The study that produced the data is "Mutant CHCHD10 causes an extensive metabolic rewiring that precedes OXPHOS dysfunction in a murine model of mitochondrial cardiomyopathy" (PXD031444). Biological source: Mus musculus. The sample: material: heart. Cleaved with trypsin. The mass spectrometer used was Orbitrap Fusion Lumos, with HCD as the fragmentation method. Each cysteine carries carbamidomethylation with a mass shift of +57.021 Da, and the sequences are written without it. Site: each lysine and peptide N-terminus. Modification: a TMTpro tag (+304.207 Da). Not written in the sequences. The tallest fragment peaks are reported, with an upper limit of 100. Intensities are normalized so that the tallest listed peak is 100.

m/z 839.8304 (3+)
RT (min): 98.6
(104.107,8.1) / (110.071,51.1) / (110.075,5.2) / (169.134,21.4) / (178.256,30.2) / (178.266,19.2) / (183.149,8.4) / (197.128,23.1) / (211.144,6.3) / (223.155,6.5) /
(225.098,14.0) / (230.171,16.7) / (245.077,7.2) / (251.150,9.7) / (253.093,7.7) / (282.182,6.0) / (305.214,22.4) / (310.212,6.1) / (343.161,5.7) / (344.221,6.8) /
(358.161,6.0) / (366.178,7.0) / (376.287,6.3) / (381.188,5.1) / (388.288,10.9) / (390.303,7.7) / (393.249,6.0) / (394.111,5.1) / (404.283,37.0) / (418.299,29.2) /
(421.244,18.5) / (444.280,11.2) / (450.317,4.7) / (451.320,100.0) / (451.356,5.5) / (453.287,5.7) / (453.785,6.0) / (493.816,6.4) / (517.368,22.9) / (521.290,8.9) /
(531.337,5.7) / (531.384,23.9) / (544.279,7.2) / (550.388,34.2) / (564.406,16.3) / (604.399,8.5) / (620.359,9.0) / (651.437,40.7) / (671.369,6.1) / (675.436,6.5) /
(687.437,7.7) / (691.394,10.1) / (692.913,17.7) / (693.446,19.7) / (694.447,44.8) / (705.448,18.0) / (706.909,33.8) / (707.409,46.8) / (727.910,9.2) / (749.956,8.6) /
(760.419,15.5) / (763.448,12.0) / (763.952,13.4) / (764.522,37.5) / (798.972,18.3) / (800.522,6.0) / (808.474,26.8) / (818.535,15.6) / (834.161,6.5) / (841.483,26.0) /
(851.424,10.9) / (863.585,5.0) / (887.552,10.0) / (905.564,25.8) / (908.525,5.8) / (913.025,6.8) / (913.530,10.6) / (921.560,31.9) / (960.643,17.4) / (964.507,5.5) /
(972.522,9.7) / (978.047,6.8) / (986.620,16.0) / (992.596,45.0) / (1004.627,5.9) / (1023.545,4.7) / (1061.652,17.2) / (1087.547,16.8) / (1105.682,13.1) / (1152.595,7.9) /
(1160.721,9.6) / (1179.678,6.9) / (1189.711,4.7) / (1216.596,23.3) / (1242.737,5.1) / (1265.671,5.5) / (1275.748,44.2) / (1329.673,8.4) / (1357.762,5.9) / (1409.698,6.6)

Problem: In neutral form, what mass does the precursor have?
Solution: 2516.469 Da, calculated as (m/z − 1.00728) × 3.

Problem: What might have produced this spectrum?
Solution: VISTLSVGVDHLALDEIK
Reliability: 0.99
Other candidates: -

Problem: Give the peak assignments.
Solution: 110.071 imm. H | 223.155 internal HL-CO | 225.098 internal DH-CO | 245.077 internal DE | 251.150 internal HL | 253.093 internal DH | 305.214 cleaved tag | 358.161 internal LDE | 366.178 internal DHL | 376.287 a1 | 404.283 b1 | 451.320 y1 | 517.368 b2 | 564.406 y2 | 604.399 b3 | 675.436 y3-H2O | 687.437 b4-H2O | 693.446 y3 | 705.448 b4 | 706.909 b11²⁺ | 707.409 b11²⁺ iso1 | 763.448 b12²⁺ | 763.952 b12²⁺ iso1 | 798.972 b13²⁺ | 800.522 b5-H2O | 808.474 y4 | 818.535 b5 | 834.161 prec-NH3³⁺ | 841.483 y13-H2O²⁺ | 887.552 b6-H2O | 905.564 b6 | 913.025 b15²⁺ | 913.530 b15²⁺ iso1 | 921.560 y5 | 986.620 b7-H2O | 992.596 y6 | 1004.627 b7 | 1061.652 b8 | 1105.682 y7 | 1160.721 b9 | 1242.737 y8 | 1275.748 b10 | 1357.762 y9

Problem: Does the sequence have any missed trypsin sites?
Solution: The peptide contains none.

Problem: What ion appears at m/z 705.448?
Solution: m/z: 705.448 | Ion: b4 | Description: the first 4 residues (VIST), charge 1+